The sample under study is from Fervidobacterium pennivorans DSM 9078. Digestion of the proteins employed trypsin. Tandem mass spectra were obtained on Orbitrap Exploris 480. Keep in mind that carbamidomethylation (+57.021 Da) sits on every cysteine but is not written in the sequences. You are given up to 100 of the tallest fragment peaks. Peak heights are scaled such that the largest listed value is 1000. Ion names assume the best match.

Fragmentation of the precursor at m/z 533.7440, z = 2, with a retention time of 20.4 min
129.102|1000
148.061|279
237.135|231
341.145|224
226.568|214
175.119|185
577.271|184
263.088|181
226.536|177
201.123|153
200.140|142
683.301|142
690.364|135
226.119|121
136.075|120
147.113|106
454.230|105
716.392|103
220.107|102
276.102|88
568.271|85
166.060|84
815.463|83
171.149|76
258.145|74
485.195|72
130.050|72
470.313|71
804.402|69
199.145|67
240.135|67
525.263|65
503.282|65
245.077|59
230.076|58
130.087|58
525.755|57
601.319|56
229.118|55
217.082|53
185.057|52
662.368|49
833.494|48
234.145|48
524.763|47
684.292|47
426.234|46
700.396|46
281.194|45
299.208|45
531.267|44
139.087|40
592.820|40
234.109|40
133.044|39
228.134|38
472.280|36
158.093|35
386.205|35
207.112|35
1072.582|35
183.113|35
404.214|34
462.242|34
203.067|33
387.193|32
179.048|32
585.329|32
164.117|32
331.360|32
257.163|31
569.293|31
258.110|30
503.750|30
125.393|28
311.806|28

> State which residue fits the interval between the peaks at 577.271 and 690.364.
It works out to 113.093, which fits leucine or isoleucine (L/I) (residue mass 113.084).

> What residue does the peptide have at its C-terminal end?
Glutamate, E.

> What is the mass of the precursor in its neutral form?
The m/z less the proton mass (1.00728), all multiplied by 2, is 1065.473 Da.

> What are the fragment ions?
m/z 130.050: y1-H2O
m/z 148.061: y1
m/z 237.135: b2
m/z 245.077: y2-H2O
m/z 263.088: y2
m/z 462.242: b4
m/z 577.271: b5
m/z 690.364: b6
m/z 804.402: b7

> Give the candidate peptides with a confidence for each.
VHPQDLNDE
Match confidence: near certain
Close rivals: none in contention

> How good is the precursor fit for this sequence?
The mass error is +0.7 ppm, as the calculated m/z is 533.7436.

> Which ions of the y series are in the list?
y1 and y2.